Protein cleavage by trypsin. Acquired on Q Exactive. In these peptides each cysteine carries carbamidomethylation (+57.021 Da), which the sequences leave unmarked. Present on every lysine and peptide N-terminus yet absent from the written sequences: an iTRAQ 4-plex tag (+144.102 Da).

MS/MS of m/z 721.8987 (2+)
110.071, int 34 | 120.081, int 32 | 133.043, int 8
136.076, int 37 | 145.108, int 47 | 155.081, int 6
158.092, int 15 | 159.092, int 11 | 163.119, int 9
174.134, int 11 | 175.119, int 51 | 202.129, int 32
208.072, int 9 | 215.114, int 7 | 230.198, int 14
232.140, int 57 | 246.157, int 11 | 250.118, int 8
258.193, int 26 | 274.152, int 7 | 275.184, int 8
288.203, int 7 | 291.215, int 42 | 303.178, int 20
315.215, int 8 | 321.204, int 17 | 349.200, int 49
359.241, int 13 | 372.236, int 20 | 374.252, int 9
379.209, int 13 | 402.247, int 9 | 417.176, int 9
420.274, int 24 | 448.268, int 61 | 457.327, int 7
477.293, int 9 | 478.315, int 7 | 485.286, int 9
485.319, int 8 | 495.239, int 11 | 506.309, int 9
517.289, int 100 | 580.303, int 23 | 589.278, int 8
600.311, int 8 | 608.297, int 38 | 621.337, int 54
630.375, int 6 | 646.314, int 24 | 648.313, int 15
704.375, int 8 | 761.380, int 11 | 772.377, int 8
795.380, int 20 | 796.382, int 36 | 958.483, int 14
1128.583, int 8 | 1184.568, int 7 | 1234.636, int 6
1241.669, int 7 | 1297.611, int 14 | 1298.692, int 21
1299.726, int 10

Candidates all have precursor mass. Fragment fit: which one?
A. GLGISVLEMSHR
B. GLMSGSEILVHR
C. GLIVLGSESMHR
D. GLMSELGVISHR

It is A, GLGISVLEMSHR. Number of matched b and y ions: 10 for A, 6 for B, 6 for C and 6 for D.

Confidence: 0.99
Matched peaks:
imm(H): 110.07
intact tag: 145.11
y1-NH3+: 158.09
a1+: 174.13
y1+: 175.12
b1+: 202.13
b2+: 315.22
b3+: 372.24
a4+: 457.33
b4+: 485.32
y11++: 621.34
y6+: 772.38
y8+: 958.48
y10+: 1128.58
y11+: 1241.67